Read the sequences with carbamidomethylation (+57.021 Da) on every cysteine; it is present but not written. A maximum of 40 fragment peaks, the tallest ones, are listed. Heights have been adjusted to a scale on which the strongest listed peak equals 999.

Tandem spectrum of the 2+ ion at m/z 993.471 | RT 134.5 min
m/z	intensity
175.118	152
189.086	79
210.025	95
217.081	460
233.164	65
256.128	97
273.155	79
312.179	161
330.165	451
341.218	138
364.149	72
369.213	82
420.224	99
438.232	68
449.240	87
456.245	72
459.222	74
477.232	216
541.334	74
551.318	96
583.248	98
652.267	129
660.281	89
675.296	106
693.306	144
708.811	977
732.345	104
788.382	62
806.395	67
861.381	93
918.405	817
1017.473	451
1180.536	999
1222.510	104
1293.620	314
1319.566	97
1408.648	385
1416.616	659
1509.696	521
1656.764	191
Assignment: SELFTDIYVGEQYEHR
Confidence in the match: 0.99
Modifications: none
Calculated mass: 1984.9167 Da
Intensity explained: 66%
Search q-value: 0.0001
Identified fragments:
175.118	152	y1
189.086	79	a2
210.025	95	?
217.081	460	b2
233.164	65	?
256.128	97	?
273.155	79	?
312.179	161	y2
330.165	451	b3
341.218	138	?
364.149	72	int. FTD
369.213	82	?
420.224	99	?
438.232	68	?
449.240	87	a4
456.245	72	?
459.222	74	b4-H2O
477.232	216	b4
541.334	74	?
551.318	96	?
583.248	98	?
652.267	129	?
660.281	89	?
675.296	106	b6-H2O
693.306	144	b6
708.811	977	?
732.345	104	y5
788.382	62	b7-H2O
806.395	67	b7
861.381	93	y6
918.405	817	y7
1017.473	451	y8
1180.536	999	y9
1222.510	104	?
1293.620	314	y10
1319.566	97	?
1408.648	385	y11
1416.616	659	?
1509.696	521	y12
1656.764	191	y13

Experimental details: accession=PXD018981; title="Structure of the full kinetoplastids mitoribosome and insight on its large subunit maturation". Species in the dataset: Leishmania tarentolae and Trypanosoma cruzi cruzi. Cryo-EM study of mitoribosomes purified from the kinetoplastid parasites Leishmania tarentolae and Trypanosoma cruzi. Proteomics of the purified mitoribosome samples identifies their protein composition. The two species are analysed separately, without a treatment comparison. The protease used was trypsin. Instrument of acquisition: Q Exactive.